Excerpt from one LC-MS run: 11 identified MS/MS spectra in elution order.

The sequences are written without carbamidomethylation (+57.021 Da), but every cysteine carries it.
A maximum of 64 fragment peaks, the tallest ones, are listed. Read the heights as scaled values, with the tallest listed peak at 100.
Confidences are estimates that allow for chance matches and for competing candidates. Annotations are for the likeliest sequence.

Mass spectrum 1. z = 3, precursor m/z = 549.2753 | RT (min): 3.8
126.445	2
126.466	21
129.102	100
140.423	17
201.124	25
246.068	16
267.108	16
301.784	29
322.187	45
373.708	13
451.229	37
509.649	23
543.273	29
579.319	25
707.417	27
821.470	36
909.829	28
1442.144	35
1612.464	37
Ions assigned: y2 = 322.187 | y3 = 451.229 | y4 = 579.319 | y5 = 707.417 | y6 = 821.470 | a2 = 201.124 | precursor-18^3+ = 543.273
Peptide call: EVHEACVNKKEFR 0.90
Modifications: only the fixed ones; Intensity explained: 40%; Source protein: Clathrin heavy chain (SMACR_05963, A0A8S8ZQY1)

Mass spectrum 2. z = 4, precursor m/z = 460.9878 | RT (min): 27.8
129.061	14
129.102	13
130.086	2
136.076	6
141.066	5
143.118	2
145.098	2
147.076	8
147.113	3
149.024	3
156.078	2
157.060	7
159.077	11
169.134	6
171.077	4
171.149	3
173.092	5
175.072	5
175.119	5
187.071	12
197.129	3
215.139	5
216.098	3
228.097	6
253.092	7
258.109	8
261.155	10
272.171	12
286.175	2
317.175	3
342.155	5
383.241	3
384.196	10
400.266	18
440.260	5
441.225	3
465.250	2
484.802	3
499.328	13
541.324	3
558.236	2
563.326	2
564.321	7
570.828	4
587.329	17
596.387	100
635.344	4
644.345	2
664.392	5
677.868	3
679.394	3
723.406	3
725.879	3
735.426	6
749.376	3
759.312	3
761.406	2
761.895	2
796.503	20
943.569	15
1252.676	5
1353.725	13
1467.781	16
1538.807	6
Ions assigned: y1 = 175.119 | y2 = 272.171 | y3 = 400.266 | y5 = 596.387 | y7 = 796.503 | y8 = 943.569 | y11 = 1252.676 | y12 = 1353.725 | y13 = 1467.781 | y14 = 1538.807 | b3 = 216.098 | y3-17 = 383.241 | y13-17^2+ = 725.879 | int AS-18 = 141.066 | int SS-28 = 147.076 | int SS-18 = 157.060 | int AS = 159.077 | int PV-28 = 169.134 | int SS = 175.072 | int PV = 197.129 | int DH = 253.092
Peptide call: GASSANTGDHFSIPVKPR 0.99
Modifications: none; Intensity explained: 56%; Source protein: D-arabinitol 2-dehydrogenase (SMACR_06320, A0A8S8ZYX7)

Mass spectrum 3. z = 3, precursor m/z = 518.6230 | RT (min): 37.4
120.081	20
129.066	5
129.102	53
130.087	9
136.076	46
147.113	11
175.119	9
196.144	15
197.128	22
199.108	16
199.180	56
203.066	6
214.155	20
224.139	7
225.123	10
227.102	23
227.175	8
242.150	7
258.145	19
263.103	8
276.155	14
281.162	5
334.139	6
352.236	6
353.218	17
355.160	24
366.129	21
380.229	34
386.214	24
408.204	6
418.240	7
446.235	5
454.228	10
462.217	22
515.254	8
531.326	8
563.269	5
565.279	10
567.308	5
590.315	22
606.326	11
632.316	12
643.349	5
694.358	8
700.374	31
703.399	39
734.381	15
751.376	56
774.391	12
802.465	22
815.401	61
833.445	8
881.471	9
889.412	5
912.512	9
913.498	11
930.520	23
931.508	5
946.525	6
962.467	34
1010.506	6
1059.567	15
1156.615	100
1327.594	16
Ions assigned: y1 = 147.113 | y2 = 276.155 | y4 = 462.217 | y5 = 590.315 | y6 = 703.399 | y7 = 802.465 | y8 = 930.520 | y9 = 1059.567 | y10 = 1156.615 | b2 = 242.150 | y1-18 = 129.102 | y1-17 = 130.087 | y2-18 = 258.145 | y8-18 = 912.512 | y8-17 = 913.498 | b2-18 = 224.139 | b2-17 = 225.123 | b3-18 = 281.162 | b4-18 = 380.229 | b6-18 = 606.326 | b7-18 = 734.381 | b8-18 = 833.445 | b9-18 = 946.525 | a2 = 214.155 | int PEQ = 355.160 | int VPEQ = 454.228
Peptide call: QLGVPEQVLKGEEK 0.99
Modifications: none; Intensity explained: 46%; Source protein: Uncharacterized protein (SMACR_08951, A0A8S8ZRW8)
Probably co-isolated: FDAAWEAAR/2 at m/z 518.75, with y1 = 175.119 | b2 = 263.103 | b3 = 334.139 | y4 = 446.235 | y5 = 632.316 | y7 = 774.391 | y8 = 889.412

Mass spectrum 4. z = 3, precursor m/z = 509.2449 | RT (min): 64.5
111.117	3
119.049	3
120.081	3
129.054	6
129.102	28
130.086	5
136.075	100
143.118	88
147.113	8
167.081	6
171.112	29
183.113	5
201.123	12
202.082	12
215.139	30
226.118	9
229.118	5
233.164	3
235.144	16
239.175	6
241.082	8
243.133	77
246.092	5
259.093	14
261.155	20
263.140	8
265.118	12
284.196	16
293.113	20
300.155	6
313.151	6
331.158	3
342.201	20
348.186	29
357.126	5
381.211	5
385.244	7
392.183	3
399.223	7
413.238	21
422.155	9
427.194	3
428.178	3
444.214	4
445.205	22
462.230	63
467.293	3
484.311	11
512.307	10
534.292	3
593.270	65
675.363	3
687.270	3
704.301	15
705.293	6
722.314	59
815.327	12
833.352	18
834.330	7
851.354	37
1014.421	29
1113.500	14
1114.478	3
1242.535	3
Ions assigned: y1 = 147.113 | y2 = 261.155 | y3 = 348.186 | y4 = 462.230 | y5 = 593.270 | y6 = 722.314 | y7 = 851.354 | y8 = 1014.421 | y10 = 1242.535 | b2 = 171.112 | b3 = 284.196 | b4 = 413.238 | b5 = 512.307 | b6 = 675.363 | y1-18 = 129.102 | y1-17 = 130.086 | y3-17 = 331.158 | y4-17 = 445.205 | y6-18 = 704.301 | y6-17 = 705.293 | y7-18 = 833.352 | y7-17 = 834.330 | a2 = 143.118 | a4 = 385.244 | a5 = 484.311 | int EV-28 = 201.123 | int NS = 202.082 | int LE-28 = 215.139 | int EV = 229.118 | int VY-28 = 235.144 | int EE-18 = 241.082 | int LE = 243.133 | int MN = 246.092 | int EE = 259.093 | int VY = 263.140 | int YE-28 = 265.118 | int YE = 293.113 | int LEV = 342.201 | int EVY = 392.183 | int YEE = 422.155 | imm(Y) = 136.075
Peptide call: GLLEVYEEMNSNK 0.99
Modifications: none; Intensity explained: 89%; Source protein: BTB domain-containing protein (SMACR_07310, A0A8S8ZHR1)

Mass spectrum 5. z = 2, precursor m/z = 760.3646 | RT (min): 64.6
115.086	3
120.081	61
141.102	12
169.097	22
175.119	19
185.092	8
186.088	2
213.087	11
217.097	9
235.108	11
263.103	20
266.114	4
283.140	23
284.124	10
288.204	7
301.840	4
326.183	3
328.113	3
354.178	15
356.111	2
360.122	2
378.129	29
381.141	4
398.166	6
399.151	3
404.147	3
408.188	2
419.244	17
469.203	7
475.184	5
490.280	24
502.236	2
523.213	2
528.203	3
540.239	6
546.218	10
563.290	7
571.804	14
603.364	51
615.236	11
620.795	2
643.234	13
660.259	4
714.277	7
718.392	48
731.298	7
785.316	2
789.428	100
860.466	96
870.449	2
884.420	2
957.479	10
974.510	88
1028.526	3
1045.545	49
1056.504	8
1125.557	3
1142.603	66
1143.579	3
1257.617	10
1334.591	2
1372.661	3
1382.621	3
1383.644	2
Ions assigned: y1 = 175.119 | y2 = 288.204 | y3 = 419.244 | y4 = 490.280 | y5 = 603.364 | y6 = 718.392 | y7 = 789.428 | y8 = 860.466 | y9 = 974.510 | y10 = 1045.545 | y11 = 1142.603 | y11^2+ = 571.804 | y12 = 1257.617 | y13 = 1372.661 | b2 = 263.103 | b3 = 378.129 | b4 = 475.184 | b5 = 546.218 | b6 = 660.259 | b7 = 731.298 | y9-17 = 957.479 | y10-17 = 1028.526 | y11-17^2+ = 563.290 | b3-18 = 360.122 | b5-18 = 528.203 | b6-17 = 643.234 | b7-17 = 714.277 | b8-17 = 785.316 | a2 = 235.108 | int PA-28 = 141.102 | int PA = 169.097 | int DP-28 = 185.092 | int AN = 186.088 | int DP = 213.087 | int PAN = 283.140 | int DPA = 284.124 | int DDP = 328.113 | int PANA = 354.178 | int DPAN = 398.166 | int DDPA = 399.151 | int PANAAD = 540.239 | imm(F) = 120.081
Peptide call: FDDPANAADLAMIR 0.99
Modifications: none; Intensity explained: 92%; Source protein: UBX domain-containing protein 1 (SMACR_03176, A0A8S8ZYP6)

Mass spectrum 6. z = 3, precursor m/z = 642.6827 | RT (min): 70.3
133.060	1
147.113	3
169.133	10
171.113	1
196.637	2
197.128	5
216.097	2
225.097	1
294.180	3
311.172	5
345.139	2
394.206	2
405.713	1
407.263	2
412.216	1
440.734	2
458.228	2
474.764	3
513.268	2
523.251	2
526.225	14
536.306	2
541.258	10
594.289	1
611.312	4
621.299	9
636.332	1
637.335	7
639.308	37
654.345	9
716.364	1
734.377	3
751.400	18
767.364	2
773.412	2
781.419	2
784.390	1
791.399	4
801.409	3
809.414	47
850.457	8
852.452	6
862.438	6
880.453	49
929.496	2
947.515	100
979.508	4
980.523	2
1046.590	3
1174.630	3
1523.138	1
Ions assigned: y1 = 147.113 | y2 = 294.180 | y3 = 407.263 | y4 = 536.306 | y6 = 751.400 | y7 = 850.457 | y8 = 947.515 | y9 = 1046.590 | y11 = 1174.630 | b2 = 225.097 | b5 = 526.225 | b6 = 639.308 | b8 = 809.414 | b9 = 880.453 | b9^2+ = 440.734 | b10 = 979.508 | y8-18 = 929.496 | b6-18 = 621.299 | b7-18 = 734.377 | b8-18 = 791.399 | b9-18 = 862.438 | b13-18^2+ = 636.332 | a6 = 611.312 | a8 = 781.419 | a9 = 852.452 | int VP-28 = 169.133 | int LG = 171.113 | int VP = 197.128 | int NT = 216.097 | int PVN = 311.172 | int NTE = 345.139 | int PVNT = 412.216 | int PVNTE = 541.258 | int PVNTEL = 654.345
Peptide call: HSTAELLGAVPVNTELFK 0.99
Modifications: none; Intensity explained: 92%; Source protein: RanBD1 domain-containing protein (SMACR_06564, A0A8S8ZUH4)

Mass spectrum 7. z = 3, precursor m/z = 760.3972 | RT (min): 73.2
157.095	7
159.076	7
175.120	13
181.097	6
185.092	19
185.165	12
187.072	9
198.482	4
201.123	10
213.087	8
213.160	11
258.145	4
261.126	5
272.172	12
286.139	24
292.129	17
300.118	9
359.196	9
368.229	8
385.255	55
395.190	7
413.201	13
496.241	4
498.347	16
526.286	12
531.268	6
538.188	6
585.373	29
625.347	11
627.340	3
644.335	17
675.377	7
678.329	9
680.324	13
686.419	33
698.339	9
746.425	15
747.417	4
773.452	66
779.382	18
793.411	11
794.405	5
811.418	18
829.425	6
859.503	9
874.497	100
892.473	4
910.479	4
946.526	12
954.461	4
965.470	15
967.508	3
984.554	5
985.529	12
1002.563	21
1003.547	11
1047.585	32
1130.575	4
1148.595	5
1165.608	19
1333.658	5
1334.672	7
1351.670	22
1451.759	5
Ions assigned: y1 = 175.120 | y3 = 385.255 | y4 = 498.347 | y5 = 585.373 | y6 = 686.419 | y7 = 773.452 | y8 = 874.497 | y9 = 1002.563 | y10 = 1165.608 | y12 = 1351.670 | b8 = 829.425 | b10 = 985.529 | y3-17 = 368.229 | y9-18 = 984.554 | y10-17 = 1148.595 | y12-18 = 1333.658 | y12-17 = 1334.672 | b2-18 = 185.092 | b3-18 = 286.139 | b7-18 = 698.339 | b8-18 = 811.418 | b9-18 = 910.479 | b10-18 = 967.508 | int GE-28 = 159.076 | int IV-28 = 185.165 | int GE = 187.072 | int SL = 201.123 | int PD = 213.087 | int IV = 213.160 | int YQ = 292.129 | int PDS = 300.118 | int PDSL = 413.201 | int PDSLI = 526.286
Peptide call: TTTPDSLIVGEYQTSTSLPIR 0.99
Modifications: none; Intensity explained: 69%; Source protein: Cytochrome P450 (SMACR_03578, A0A8S9A629)

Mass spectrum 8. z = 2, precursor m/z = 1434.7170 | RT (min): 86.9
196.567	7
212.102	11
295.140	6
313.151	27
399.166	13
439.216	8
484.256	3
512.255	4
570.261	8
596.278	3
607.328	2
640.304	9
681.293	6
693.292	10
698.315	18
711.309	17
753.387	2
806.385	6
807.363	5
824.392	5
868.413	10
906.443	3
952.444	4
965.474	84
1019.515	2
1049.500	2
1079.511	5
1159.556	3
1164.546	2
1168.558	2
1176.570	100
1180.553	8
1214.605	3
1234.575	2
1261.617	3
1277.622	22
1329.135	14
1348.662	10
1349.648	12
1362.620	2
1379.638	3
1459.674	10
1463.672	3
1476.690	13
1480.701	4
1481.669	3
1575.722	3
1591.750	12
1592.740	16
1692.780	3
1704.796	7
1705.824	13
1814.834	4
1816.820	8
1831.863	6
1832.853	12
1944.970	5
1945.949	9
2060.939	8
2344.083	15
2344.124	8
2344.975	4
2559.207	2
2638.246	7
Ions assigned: y3 = 439.216 | y4 = 570.261 | y5 = 698.315 | y7 = 868.413 | y8 = 965.474 | y9 = 1079.511 | y10 = 1176.570 | y11 = 1277.622 | y12 = 1348.662 | y13 = 1476.690 | y14 = 1591.750 | y15 = 1704.796 | y16 = 1832.853 | y17 = 1945.949 | y20 = 2344.124 | y22 = 2559.207 | y5-17 = 681.293 | y10-17 = 1159.556 | y13-17 = 1459.674 | y23-18 = 2638.246 | b8-17 = 906.443 | b9-17 = 1019.515 | int PN = 212.102 | int PNT-18 = 295.140 | int PNT = 313.151 | int PWD = 399.166 | int PNTPW = 596.278 | int PWDIQ = 640.304 | int PNTPWD = 711.309 | int PWDIQL = 753.387 | y14 M+1 = 1592.740
Peptide call: VLPNTPWDIQLDQATPNPGIQMYEK 0.99
Modifications: none; Intensity explained: 72%; Source protein: glucokinase (SMACR_01265, A0A8S8ZXR2)

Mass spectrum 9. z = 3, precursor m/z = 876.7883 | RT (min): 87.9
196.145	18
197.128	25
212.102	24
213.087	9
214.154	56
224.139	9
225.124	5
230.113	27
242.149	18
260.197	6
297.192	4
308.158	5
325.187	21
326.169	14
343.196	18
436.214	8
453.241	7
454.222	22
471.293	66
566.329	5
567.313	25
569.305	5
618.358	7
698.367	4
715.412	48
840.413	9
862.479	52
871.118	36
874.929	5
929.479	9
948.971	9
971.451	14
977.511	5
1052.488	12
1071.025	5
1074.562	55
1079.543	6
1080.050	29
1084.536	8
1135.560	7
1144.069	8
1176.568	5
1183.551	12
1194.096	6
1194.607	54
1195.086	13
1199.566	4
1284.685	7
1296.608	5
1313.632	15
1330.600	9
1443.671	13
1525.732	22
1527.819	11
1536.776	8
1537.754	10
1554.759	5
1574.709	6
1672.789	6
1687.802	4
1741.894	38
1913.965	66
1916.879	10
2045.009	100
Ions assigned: y2 = 260.197 | y4 = 471.293 | y5 = 618.358 | y6 = 715.412 | y7 = 862.479 | y8 = 977.511 | y9 = 1074.562 | y11 = 1284.685 | y13 = 1527.819 | y15 = 1741.894 | y18 = 2045.009 | y21^2+ = 1194.096 | b2 = 242.149 | b3 = 343.196 | b17 = 1913.965 | b19^2+ = 1079.543 | b2-18 = 224.139 | b2-17 = 225.124 | b3-18 = 325.187 | b3-17 = 326.169 | b4-18 = 453.241 | b4-17 = 454.222 | b5-18 = 566.329 | b5-17 = 567.313 | b6-17 = 698.367 | b14-18 = 1536.776 | b14-17 = 1537.754 | b16-18^2+ = 874.929 | b17-17^2+ = 948.971 | b19-17^2+ = 1071.025 | b21-17^2+ = 1176.568 | a2 = 214.154 | precursor-17^3+ = 871.118 | int PN = 212.102 | int PD = 213.087 | int TQ = 230.113 | int PFPNI = 569.305
Peptide call: QITQLMGDVDRSPLPDFPFPNIK 0.99
Modifications: none; Intensity explained: 71%; Source protein: 2,3-bisphosphoglycerate-independent phosphoglycerate mutase (SMACR_03693, A0A8S9A4J1)

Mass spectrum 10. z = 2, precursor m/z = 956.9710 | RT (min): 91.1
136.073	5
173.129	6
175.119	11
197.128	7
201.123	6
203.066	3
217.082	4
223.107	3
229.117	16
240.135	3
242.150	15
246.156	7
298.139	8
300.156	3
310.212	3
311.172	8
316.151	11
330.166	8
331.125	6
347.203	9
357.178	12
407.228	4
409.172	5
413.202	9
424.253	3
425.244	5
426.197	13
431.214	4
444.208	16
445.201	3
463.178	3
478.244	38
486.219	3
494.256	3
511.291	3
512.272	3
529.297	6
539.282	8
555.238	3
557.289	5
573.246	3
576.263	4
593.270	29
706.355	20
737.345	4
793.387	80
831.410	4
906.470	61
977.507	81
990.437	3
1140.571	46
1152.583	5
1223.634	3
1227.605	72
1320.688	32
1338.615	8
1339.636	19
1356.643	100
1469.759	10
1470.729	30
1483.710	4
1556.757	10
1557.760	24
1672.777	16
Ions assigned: y1 = 175.119 | y2 = 246.156 | y3 = 347.203 | y4 = 478.244 | y5 = 593.270 | y6 = 706.355 | y7 = 793.387 | y8 = 906.470 | y9 = 977.507 | y10 = 1140.571 | y11 = 1227.605 | y12 = 1356.643 | y14 = 1556.757 | b3 = 242.150 | b4 = 357.178 | b5 = 444.208 | b6 = 557.289 | b5-18 = 426.197 | b6-18 = 539.282 | a6 = 529.297 | int SI-28 = 173.129 | int SI = 201.123 | int DS = 203.066 | int ES = 217.082 | int LD = 229.117 | int LDS-18 = 298.139 | int ALD = 300.156 | int LDS = 316.151 | int SIE = 330.166 | imm(Y) = 136.073
Peptide call: GALDSIESYALSIDMTAR 0.99
Modifications: none; Intensity explained: 74%; Source protein: Fumarylacetoacetase-like C-terminal domain-containing protein (SMACR_02997, A0A8S8ZZJ4)

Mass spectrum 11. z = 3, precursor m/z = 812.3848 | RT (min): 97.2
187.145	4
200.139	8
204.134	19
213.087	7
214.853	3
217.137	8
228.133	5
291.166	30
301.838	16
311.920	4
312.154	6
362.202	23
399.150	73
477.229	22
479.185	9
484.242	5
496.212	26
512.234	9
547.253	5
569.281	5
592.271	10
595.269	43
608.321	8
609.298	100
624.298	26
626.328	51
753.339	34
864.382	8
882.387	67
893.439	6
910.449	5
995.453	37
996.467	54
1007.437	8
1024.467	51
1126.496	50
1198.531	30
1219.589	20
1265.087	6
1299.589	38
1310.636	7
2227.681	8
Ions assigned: y2 = 204.134 | y3 = 291.166 | y4 = 362.202 | y5 = 477.229 | y6 = 624.298 | y7 = 753.339 | y8 = 882.387 | y9 = 995.453 | y10 = 1126.496 | b2 = 228.133 | b6 = 626.328 | b10 = 1024.467 | y8-18 = 864.382 | b5-17 = 496.212 | b6-18 = 608.321 | b6-17 = 609.298 | b10-17 = 1007.437 | a2 = 200.139 | a10 = 996.467 | int PD = 213.087 | int PDAD = 399.150 | int PDADI = 512.234
Peptide call: QVGNNIPDADITAMIEEFDASGK 0.99
Modifications: none; Intensity explained: 75%; Source protein: Calmodulin (SMACR_00692, A0A8S8ZWS0)

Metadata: The sample is from Sordaria macrospora. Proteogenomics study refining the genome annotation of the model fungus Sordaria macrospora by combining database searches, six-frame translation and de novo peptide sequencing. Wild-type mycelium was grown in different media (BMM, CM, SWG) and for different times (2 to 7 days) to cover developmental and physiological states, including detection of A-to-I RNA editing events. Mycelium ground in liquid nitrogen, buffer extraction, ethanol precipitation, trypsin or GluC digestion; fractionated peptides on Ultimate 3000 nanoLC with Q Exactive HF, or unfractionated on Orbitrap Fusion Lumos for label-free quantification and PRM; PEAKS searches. Experimental condition: strain: R19027 (wild type); genotype: wild type; genome: PRJNA391581; material: mycelium; time: 7 days; medium: BMM liquid medium; method: trypsin digestion, pH 8. Digestion of the proteins employed trypsin.